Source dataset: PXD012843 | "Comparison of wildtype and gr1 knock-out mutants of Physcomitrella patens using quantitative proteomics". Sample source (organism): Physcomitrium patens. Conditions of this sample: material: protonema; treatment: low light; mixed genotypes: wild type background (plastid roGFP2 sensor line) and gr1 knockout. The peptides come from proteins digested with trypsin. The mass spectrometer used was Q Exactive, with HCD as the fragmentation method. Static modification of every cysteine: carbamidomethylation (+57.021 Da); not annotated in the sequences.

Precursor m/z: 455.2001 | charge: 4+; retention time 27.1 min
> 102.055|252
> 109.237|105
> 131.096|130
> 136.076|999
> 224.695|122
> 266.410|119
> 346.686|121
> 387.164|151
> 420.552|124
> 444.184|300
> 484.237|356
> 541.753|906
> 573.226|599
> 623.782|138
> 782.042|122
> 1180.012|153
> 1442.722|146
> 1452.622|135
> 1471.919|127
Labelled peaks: y8 2+ = 484.237, y9 2+ = 541.753, b3 = 387.164, b4 = 444.184, b5 = 573.226, y6-NH3 2+ = 346.686, imm E = 102.055, imm Y = 136.076
Putative peptide: RDDGEYDEERPHGSR
Confidence in the match: highly likely
Molecular formula: C72H108N26O30
Calculated monoisotopic mass: 1816.7725 Da
Intensity explained: 72%
Cleavages seen: 5 of 14
Organism: Physcomitrium patens
Observed mass: 1816.771 Da